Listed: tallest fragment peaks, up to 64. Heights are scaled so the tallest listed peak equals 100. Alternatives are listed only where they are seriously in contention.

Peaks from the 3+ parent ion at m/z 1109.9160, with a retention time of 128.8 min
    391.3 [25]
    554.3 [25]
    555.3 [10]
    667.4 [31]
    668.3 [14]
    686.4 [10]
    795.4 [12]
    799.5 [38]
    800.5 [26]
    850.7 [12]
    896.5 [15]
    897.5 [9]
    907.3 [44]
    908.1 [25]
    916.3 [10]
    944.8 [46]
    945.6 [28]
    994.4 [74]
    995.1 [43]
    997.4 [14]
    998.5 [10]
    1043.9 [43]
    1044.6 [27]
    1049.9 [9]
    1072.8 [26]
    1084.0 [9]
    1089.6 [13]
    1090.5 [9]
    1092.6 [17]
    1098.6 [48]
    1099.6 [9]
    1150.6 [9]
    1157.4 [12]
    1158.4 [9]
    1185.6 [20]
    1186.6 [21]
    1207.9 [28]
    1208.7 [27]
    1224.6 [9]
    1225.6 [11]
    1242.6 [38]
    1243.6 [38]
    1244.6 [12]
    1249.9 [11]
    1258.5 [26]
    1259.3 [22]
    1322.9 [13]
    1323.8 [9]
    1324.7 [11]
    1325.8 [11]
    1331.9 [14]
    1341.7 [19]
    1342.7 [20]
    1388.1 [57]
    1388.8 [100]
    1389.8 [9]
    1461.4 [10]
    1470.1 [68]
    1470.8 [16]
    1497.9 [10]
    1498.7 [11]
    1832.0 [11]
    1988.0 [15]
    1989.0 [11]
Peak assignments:
- 391.3: y3
- 554.3: y4
- 555.3: y4 isotope
- 667.4: y5
- 686.4: b5
- 795.4: y6
- 799.5: b6
- 850.7: b14-H2O 2+
- 896.5: y7 or b7
- 907.3: b15-H2O 2+
- 916.3: b15 2+
- 944.8: b16 2+
- 994.4: b17 2+
- 997.4: y8
- 998.5: y8 isotope
- 1043.9: b18 2+
- 1098.6: y9
- 1099.6: y9 isotope
- 1157.4: b21-H2O 2+
- 1185.6: y10
- 1207.9: b22-H2O 2+ or y22-H2O 2+
- 1224.6: y11-H2O
- 1225.6: y11-NH3
- 1242.6: y11
- 1258.5: b23-H2O 2+
- 1324.7: b11
- 1325.8: b11 isotope
- 1341.7: y12
- 1388.1: b25 2+
- 1470.8: b12-NH3
- 1497.9: y14
- 1498.7: y14 isotope
Interpretation: [+229.1629]-GC[+57.0215]PAALPLSN[+0.9840]LYETLGVVGSTTTQLYTDR (0.80)
Measured neutral mass: 3326.726 Da

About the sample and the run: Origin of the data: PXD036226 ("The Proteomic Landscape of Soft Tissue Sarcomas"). The sample derives from Homo sapiens. The protease used was trypsin. The spectra come from Orbitrap Fusion Lumos, and fragmentation was by CID. Fragment tolerance: 0.5 m/z.